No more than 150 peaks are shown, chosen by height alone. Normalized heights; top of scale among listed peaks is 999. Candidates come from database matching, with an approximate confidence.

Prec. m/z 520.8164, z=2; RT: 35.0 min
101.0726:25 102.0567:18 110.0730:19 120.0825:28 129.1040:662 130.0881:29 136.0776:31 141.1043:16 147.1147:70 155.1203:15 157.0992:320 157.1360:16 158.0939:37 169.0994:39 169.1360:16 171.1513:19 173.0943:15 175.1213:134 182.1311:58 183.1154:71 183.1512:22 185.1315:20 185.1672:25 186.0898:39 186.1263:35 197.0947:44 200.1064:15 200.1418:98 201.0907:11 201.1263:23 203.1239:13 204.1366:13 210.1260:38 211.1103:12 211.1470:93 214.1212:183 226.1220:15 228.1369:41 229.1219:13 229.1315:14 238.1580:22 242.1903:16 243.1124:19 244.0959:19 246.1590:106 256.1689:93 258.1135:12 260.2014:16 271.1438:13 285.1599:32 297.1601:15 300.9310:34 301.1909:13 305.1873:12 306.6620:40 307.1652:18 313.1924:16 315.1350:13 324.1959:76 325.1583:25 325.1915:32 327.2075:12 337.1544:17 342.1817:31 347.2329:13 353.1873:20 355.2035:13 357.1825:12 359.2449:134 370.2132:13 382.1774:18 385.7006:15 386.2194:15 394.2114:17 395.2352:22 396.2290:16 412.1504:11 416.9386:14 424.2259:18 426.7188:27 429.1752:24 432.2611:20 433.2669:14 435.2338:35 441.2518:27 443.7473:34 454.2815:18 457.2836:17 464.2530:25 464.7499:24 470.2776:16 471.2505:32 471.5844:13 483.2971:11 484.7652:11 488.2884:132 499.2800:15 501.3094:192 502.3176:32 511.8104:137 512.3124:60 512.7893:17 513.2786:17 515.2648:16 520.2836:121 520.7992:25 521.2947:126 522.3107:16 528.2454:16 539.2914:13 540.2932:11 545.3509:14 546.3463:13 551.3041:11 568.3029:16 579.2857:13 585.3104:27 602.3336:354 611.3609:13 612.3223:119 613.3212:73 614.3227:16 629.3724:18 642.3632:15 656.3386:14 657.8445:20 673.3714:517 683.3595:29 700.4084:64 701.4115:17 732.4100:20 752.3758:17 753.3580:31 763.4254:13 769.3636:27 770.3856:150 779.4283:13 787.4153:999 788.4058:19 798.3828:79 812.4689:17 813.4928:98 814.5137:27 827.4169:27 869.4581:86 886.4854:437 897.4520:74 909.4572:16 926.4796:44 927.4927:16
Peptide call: QVLAQPGSIK
Est. probability: 0.85
PTMs: none; Calculated monoisotopic mass: 1039.6026 Da; Precursor mass error: +15.0 ppm; Share of listed intensity explained: 21%; Cleavages seen: 7 of 9; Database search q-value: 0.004; Termini: one end was not made by the enzyme; Order not fixed by the main ion series: Q1-V2, P6-G7
Interpreted peaks:
129.1040  y1-18
501.3094  y5
511.8104  parent-18(2+)
200.1418  a2
813.4928  y8
324.1959  b3-17
147.1147  y1
700.4084  y7
512.3124  parent-18(2+) iso1
228.1369  b2
210.1260  b2-18
502.3176  y5 iso1
130.0881  y1-17
101.0726  a1
395.2352  b4-17
629.3724  y6
701.4115  y7 iso1
260.2014  y2
242.1903  y2-18
347.2329  y3
611.3609  y6-18
763.4254  b8-18
211.1103  b2-17
483.2971  y5-18

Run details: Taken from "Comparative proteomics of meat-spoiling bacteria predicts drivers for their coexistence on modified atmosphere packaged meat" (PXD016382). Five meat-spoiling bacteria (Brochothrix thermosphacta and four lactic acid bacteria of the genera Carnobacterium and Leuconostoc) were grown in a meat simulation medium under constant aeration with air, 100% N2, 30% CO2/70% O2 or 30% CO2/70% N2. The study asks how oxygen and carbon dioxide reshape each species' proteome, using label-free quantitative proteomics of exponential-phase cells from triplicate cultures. Sample conditions: material: bacterial cells; medium: meat simulation medium; time: exponential growth phase. Proteins were cut into peptides with trypsin. Instrument: Q Exactive HF-X; fragmentation: HCD.